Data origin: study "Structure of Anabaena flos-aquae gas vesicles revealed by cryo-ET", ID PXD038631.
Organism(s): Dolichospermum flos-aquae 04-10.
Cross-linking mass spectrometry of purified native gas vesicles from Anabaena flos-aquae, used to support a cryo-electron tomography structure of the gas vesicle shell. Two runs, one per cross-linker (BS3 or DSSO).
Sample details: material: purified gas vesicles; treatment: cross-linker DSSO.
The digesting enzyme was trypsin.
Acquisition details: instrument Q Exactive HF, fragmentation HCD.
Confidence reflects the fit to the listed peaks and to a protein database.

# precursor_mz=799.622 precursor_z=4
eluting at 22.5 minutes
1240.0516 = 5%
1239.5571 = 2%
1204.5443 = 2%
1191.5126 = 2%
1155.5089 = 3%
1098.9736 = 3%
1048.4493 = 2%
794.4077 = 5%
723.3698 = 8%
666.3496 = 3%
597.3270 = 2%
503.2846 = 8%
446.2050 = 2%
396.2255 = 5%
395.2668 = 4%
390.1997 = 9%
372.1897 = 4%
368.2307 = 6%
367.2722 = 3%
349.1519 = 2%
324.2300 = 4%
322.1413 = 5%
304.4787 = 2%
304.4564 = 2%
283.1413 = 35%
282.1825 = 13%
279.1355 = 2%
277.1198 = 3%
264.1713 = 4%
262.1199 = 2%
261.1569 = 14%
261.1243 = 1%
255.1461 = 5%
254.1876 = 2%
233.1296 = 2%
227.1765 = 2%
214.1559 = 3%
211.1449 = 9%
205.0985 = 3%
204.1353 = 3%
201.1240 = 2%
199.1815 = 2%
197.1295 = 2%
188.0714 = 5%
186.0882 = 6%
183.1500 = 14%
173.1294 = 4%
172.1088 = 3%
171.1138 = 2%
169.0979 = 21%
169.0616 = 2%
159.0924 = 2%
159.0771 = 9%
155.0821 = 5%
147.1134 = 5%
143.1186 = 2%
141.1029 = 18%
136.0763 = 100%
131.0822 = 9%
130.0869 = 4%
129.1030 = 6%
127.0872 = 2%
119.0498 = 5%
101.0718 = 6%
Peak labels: 147.1134 -> y1, 204.1353 -> y2, 261.1569 -> y3, 131.0822 -> y3^2+, 390.1997 -> y4, 503.2846 -> y5, 666.3496 -> y6, 723.3698 -> y7, 794.4077 -> y8, 169.0979 -> b2, 282.1825 -> b3, 395.2668 -> b4, 597.3270 -> b6, 129.1030 -> y1-H2O, 130.0869 -> y1-NH3, 372.1897 -> y4-H2O, 1204.5443 -> y23-NH3^2+, 264.1713 -> b3-H2O, 141.1029 -> a2, 254.1876 -> a3, 367.2722 -> a4, 127.0872 -> PG-CO internal, 155.0821 -> PG internal, 159.0771 -> SA internal, 173.1294 -> LS-CO internal, 183.1500 -> PI-CO internal, 186.0882 -> GQ internal, 199.1815 -> IL-CO internal, 201.1240 -> LS internal, 211.1449 -> PI internal, 227.1765 -> IL internal, 233.1296 -> YP-CO internal, 261.1243 -> YP internal, 283.1413 -> PGQ internal, 322.1413 -> SAY internal, 324.2300 -> PIL internal, 396.2255 -> PGQI internal, 446.2050 -> YPGQ internal, 101.0718 -> Q immonium, 136.0763 -> Y immonium
Call: APILSDSSCKSAYPGQITSNMFCAGYLEGGK [90%]
Protein's organism: Bos taurus; Measured neutral mass: 3194.459 Da